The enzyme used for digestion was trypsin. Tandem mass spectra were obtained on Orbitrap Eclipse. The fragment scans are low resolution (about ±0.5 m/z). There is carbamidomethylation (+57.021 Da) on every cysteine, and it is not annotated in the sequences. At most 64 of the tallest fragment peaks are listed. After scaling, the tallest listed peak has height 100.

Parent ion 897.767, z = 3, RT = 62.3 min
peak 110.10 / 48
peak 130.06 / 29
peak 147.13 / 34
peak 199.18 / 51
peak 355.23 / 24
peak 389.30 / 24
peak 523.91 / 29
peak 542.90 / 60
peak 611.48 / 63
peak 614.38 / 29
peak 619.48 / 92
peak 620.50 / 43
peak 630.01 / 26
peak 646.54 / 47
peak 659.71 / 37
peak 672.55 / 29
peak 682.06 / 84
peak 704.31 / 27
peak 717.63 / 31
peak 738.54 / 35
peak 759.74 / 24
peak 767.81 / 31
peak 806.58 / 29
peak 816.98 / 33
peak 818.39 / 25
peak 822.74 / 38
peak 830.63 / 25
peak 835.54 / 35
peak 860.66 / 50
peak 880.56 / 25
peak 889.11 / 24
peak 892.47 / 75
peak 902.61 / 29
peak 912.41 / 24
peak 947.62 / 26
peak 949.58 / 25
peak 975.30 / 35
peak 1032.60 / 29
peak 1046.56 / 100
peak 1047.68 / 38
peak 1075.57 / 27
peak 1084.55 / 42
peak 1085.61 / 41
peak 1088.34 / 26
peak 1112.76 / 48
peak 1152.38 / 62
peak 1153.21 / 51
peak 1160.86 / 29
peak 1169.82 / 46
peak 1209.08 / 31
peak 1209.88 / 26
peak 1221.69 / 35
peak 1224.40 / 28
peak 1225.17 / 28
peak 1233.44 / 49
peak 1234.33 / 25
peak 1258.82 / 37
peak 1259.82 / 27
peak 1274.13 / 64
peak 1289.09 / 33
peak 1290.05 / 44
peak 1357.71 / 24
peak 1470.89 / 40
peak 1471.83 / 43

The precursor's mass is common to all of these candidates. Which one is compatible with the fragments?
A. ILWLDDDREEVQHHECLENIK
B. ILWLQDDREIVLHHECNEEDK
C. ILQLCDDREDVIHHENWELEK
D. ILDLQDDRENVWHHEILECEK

Answer: C
Matched b and y ions per candidate: 4 for A, 5 for B, 21 for C and 4 for D.

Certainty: 0.99
Annotation: y9++ or b5-NH3 611.48 | b18++ 1152.38 | y8++ 542.90 | a2 199.18 | y19++ 1233.44 | imm H 110.10 | y17++ 1112.76 | y20++ 1290.05 | b12 13C 1471.83 | y8 1084.55 | b12 1470.89 | y19+++ 822.74 | b10 1258.82 | y9 1221.69 | y15++ 975.30 | y1 147.13 | y11++ 717.63 | y16++ 1032.60 | y19-H2O++ 1224.40 | y5 704.31 | b10 13C 1259.82 | b10++ 630.01 | y7 947.62 | y13-H2O++ or a7 830.63 | y6 818.39 | b11 1357.71 | b3 355.23 | y3 389.30